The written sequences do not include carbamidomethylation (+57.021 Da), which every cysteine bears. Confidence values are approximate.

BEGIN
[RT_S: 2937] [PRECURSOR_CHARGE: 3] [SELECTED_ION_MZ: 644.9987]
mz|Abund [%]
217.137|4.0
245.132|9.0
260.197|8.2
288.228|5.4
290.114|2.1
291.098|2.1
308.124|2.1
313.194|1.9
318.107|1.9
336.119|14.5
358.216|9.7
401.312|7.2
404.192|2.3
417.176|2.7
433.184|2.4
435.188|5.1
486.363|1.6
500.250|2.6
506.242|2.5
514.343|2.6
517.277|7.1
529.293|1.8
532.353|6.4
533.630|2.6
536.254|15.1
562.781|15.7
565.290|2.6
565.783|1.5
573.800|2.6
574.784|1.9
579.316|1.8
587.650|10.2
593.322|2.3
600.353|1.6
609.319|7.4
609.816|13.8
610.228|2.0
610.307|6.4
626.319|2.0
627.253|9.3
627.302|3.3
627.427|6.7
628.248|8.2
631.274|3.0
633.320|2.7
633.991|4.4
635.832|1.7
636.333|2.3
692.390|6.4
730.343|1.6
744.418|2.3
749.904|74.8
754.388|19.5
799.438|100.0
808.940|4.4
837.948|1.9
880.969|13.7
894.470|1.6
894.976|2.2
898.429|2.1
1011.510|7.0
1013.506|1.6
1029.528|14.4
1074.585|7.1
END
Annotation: y8 2+ at 529.293 | y9 2+ at 593.322 | y11 2+ at 692.390 | y12 2+ at 749.904 | y13 2+ at 799.438 | y14 2+ at 880.969 | y14 3+ at 587.650 | b3 at 336.119 | b4 at 435.188 | b3-H2O at 318.107 | b4-H2O at 417.176 | b6-H2O at 631.274 | b7-H2O at 730.343 | a3 at 308.124
Possible identities: {"DGYVDVVQLEYNLLHR": "highly likely"}
Modifications: none | Formula: C87H133N23O27 | Error: +0.1 ppm | Bond coverage: 6 of 15 | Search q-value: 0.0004 | Neutral mass: 1931.974 Da | Order not fixed by the main ion series: D1-G2, L9-R16

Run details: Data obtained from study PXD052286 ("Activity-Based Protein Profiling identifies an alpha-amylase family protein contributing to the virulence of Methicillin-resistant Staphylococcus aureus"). Species: Staphylococcus aureus. Conditions of this sample: strain: USA300 JE2; material: cells; medium: tryptic soy agar with 100 mM MgCl2; time: 24 h growth; extract: streptavidin enrichment of probe-labelled proteins. Protease: trypsin. Spectra were acquired by CID fragmentation; the instrument was LTQ Orbitrap.